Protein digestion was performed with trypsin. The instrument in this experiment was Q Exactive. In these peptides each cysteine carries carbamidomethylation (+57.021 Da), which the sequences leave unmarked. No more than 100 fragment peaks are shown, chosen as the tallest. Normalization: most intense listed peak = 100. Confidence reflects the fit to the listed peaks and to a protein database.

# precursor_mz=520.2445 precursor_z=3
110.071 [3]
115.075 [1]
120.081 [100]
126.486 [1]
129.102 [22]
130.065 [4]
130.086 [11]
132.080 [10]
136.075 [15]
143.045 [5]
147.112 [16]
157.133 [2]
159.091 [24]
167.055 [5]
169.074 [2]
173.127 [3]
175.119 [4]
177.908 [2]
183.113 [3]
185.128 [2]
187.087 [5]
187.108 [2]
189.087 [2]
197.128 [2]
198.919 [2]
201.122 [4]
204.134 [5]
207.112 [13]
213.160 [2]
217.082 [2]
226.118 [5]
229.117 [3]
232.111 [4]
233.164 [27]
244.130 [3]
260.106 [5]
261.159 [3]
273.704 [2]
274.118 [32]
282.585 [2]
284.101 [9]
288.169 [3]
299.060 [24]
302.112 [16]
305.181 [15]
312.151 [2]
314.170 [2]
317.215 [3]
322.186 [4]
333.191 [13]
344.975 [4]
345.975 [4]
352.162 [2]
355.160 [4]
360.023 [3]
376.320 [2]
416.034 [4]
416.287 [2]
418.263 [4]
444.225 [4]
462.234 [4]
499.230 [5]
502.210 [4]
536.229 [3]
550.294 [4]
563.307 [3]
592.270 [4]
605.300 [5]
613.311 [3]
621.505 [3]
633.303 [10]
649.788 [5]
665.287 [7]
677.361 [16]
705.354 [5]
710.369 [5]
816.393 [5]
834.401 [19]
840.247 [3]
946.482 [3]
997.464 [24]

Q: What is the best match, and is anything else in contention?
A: FLDWYEDKEWK [99%]

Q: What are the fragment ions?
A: 120.081 [immonium F], 129.102 [y1-H2O], 130.086 [y1-NH3], 136.075 [immonium Y], 147.112 [y1], 159.091 [immonium W], 201.122 [LD-CO internal], 229.117 [LD internal], 233.164 [a2], 244.130 [DK internal], 261.159 [b2], 274.118 [DW-CO internal], 302.112 [DW internal], 333.191 [y2], 444.225 [y3-H2O], 462.234 [y3], 499.230 [y7^2], 502.210 [EDKE internal], 536.229 [YEDK internal], 592.270 [y8^2], 649.788 [y9^2], 705.354 [y5], 816.393 [y6-H2O], 834.401 [y6], 997.464 [y7]